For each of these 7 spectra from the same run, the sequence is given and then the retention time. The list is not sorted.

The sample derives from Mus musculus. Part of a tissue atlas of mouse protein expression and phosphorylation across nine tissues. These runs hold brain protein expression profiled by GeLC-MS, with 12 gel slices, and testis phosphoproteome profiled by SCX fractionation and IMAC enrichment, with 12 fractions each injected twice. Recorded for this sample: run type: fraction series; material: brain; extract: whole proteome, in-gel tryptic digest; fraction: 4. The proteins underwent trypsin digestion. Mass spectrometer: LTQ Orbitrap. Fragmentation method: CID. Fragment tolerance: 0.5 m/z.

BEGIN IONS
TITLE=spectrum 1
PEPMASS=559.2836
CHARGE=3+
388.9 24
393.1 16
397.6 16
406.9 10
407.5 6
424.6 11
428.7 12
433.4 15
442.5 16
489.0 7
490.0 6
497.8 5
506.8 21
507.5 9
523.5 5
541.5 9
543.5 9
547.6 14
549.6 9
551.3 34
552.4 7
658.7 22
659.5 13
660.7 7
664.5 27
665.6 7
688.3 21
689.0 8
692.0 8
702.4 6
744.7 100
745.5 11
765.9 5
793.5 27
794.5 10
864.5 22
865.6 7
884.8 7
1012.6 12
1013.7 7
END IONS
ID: STLLHFLAEIC[Carbamidomethyl]DEK (firm)
Peaks accounted for:
| m/z | ion |
|---|---|
| 744.7 | y12^2 |
| 551.3 | y4 |
| 793.5 | y6 |
| 664.5 | y5 |
| 864.5 | y7 |
| 506.8 | b9^2 |
| 688.3 | y11^2 |
| 442.5 | b8^2 |
| 1012.6 | b9 |
| 406.9 | b7^2 |
| 794.5 | y6 isotope |
| 692.0 | b12-H2O^2 |
| 665.6 | y5 isotope |
| 1013.7 | b9 isotope |
tR = 72.7 min

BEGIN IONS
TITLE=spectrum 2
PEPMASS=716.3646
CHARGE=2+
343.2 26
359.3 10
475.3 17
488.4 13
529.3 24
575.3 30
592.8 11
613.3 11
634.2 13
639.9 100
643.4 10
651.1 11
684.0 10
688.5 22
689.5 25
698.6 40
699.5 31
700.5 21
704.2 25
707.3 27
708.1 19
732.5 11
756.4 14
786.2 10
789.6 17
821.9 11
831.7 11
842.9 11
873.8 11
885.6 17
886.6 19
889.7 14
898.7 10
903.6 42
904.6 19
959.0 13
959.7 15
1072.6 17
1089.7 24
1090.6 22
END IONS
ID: NDLWNTLSEALR (firm)
Peaks accounted for:
| m/z | ion |
|---|---|
| 903.6 | y8 |
| 575.3 | y5 |
| 707.3 | precursor-H2O^2 |
| 343.2 | b3 |
| 1089.7 | y9 |
| 529.3 | b4 |
| 688.5 | y6 |
| 904.6 | y8 isotope |
| 886.6 | y8-NH3 |
| 1072.6 | y9-NH3 |
| 789.6 | y7 |
| 885.6 | y8-H2O |
| 488.4 | y4 |
| 359.3 | y3 |
| 643.4 | b5 |
tR = 79.0 min

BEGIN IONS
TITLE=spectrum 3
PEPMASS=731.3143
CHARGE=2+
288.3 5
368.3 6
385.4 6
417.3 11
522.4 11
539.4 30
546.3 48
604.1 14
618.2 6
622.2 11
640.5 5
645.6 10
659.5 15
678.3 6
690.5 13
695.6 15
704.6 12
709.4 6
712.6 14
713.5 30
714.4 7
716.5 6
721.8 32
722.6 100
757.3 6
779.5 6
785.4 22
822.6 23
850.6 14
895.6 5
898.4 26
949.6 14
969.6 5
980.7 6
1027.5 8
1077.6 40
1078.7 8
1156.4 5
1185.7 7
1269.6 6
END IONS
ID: EM[Oxidation]ESM[Oxidation]YIEELR (firm)
Peaks accounted for:
| m/z | ion |
|---|---|
| 722.6 | precursor-H2O^2 |
| 546.3 | y4 |
| 898.4 | b7-H2O |
| 822.6 | y6 |
| 785.4 | b6-H2O |
| 659.5 | y5 |
| 417.3 | y3 |
| 622.2 | b5-H2O |
| 1027.5 | b8-H2O |
| 1185.7 | y9 |
| 1269.6 | b10-H2O |
| 288.3 | y2 |
| 969.6 | y7 |
| 1156.4 | b9-H2O |
| 640.5 | b5 |
tR = 46.4 min

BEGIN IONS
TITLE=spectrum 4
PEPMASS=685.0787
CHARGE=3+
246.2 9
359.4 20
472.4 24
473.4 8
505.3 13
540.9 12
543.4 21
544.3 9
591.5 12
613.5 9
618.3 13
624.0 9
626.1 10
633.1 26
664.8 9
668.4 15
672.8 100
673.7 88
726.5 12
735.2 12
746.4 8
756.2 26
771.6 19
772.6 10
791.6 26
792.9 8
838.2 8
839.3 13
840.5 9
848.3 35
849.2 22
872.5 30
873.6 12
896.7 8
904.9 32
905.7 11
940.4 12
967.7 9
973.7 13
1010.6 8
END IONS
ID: KLEEIILQITTVEAIIAR (firm)
Peaks accounted for:
| m/z | ion |
|---|---|
| 672.8 | y6 |
| 848.3 | b15^2 |
| 904.9 | b16^2 |
| 872.5 | y8 |
| 791.6 | b14^2 |
| 756.2 | b13^2 |
| 633.1 | b11-H2O^2 |
| 472.4 | y4 |
| 543.4 | y5 |
| 359.4 | y3 |
| 771.6 | y7 |
| 973.7 | y9 |
| 726.5 | b6 |
| 873.6 | y8 isotope |
| 591.5 | b10^2 |
| 940.4 | b17^2 |
| 540.9 | b9^2 |
| 772.6 | y7 isotope |
| 544.3 | y5 isotope |
| 967.7 | b8 |
| 246.2 | y2 |
| 664.8 | y12^2 |
| 613.5 | b5 |
| 473.4 | y4 isotope |
tR = 88.6 min

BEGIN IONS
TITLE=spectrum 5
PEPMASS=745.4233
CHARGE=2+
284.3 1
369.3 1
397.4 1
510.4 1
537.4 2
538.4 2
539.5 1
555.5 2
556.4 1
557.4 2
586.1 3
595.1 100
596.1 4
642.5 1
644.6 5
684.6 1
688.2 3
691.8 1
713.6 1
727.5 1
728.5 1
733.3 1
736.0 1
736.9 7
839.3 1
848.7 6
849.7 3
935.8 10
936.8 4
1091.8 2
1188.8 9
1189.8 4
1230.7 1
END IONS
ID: DSVPGVSPQLLHIK (firm)
Peaks accounted for:
| m/z | ion |
|---|---|
| 595.1 | y11^2 |
| 935.8 | y8 |
| 1188.8 | y11 |
| 848.7 | y7 |
| 644.6 | y12^2 |
| 936.8 | y8 isotope |
| 1189.8 | y11 isotope |
| 688.2 | y13^2 |
| 586.1 | y11-H2O^2 |
| 537.4 | b6-H2O |
| 555.5 | b6 |
| 397.4 | y3 |
| 1230.7 | b12 |
| 642.5 | b7 |
tR = 54.2 min

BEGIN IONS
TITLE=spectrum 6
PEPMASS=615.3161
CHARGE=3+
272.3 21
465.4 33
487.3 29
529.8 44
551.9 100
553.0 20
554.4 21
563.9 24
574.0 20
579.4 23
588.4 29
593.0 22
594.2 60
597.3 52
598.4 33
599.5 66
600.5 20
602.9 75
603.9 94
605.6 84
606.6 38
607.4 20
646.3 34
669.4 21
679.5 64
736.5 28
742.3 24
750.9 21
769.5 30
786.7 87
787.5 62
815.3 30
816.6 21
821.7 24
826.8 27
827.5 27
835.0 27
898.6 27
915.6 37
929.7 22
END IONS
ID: SKQPLDFIEGNQNTPR (firm)
Peaks accounted for:
| m/z | ion |
|---|---|
| 786.7 | y7 |
| 679.5 | b12^2 |
| 529.8 | b9^2 |
| 915.6 | y8 |
| 646.3 | y11^2 |
| 465.4 | b8^2 |
| 815.3 | y14^2 |
| 588.4 | y10^2 |
| 487.3 | y4 |
| 736.5 | b13^2 |
| 826.8 | b15-H2O^2 |
| 929.7 | b8 |
| 669.4 | b6 |
| 272.3 | y2 |
| 816.6 | b7 |
| 554.4 | b5 |
| 750.9 | y13^2 |
tR = 47.5 min

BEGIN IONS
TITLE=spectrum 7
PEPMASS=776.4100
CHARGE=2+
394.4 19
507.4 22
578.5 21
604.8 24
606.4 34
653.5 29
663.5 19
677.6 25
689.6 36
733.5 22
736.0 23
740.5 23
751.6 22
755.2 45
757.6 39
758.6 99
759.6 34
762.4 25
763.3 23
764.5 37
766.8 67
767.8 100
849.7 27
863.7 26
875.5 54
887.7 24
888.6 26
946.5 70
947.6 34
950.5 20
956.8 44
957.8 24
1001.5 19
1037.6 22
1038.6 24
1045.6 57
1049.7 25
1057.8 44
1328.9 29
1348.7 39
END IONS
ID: FVFIVAWNEIEGK (firm)
Peaks accounted for:
| m/z | ion |
|---|---|
| 767.8 | precursor-H2O^2 |
| 946.5 | y8 |
| 1045.6 | y9 |
| 875.5 | y7 |
| 1348.7 | b11 |
| 689.6 | y6 |
| 947.6 | y8 isotope |
| 606.4 | b5 |
| 653.5 | y11^2 |
| 863.7 | b7 |
| 677.6 | b6 |
| 507.4 | b4 |
| 578.5 | a5 |
| 394.4 | b3 |
tR = 79.0 min